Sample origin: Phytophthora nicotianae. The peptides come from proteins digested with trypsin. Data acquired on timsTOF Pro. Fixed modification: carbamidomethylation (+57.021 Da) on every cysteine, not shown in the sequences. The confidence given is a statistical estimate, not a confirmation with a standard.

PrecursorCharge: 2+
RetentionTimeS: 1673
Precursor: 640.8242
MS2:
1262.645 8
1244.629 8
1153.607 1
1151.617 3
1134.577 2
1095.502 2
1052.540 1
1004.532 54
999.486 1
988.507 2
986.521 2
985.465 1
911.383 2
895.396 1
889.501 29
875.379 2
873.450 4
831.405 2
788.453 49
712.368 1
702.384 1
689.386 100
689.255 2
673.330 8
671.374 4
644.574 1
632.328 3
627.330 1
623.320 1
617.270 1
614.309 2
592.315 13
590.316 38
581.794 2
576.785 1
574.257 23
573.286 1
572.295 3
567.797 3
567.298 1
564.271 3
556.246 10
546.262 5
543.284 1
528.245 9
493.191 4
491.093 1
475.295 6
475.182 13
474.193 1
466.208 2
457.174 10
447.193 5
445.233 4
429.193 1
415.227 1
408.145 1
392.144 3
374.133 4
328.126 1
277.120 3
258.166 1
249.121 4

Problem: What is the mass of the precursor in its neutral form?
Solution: First m/z − 1.00728, then × 2: 1279.634 Da.

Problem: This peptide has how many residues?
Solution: Length: 11 residues.

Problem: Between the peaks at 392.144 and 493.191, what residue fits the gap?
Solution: For a gap of 101.047, the match is threonine (T), with residue mass 101.048.

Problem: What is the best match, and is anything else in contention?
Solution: EFDTVVDSLQK [very strong]

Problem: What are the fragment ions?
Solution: 689.386 -> y6 | 1004.532 -> y9 | 788.453 -> y7 | 590.316 -> y5 | 889.501 -> y8 | 574.257 -> b5-18 | 475.182 -> b4-18 | 673.330 -> b6-18 | 475.295 -> y4 | 249.121 -> a2 | 493.191 -> b4 | 671.374 -> y6-18 | 374.133 -> b3-18 | 392.144 -> b3 | 567.797 -> y10-17^2 | 1151.617 -> y10 | 277.120 -> b2 | 986.521 -> y9-18 | 875.379 -> b8-18 | 1134.577 -> y10-17 | 567.298 -> y10-18^2 | 573.286 -> y5-17

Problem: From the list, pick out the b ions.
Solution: b2, b3 and b4.

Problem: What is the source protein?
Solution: Proactivator polypeptide (AM587_10016984, A0A0W8C800), residues 793 to 803; number of other genes with the same peptide: 5.

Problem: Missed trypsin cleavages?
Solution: None.

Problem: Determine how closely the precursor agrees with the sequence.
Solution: The deviation from the calculated m/z of 640.8221 is +3.3 ppm.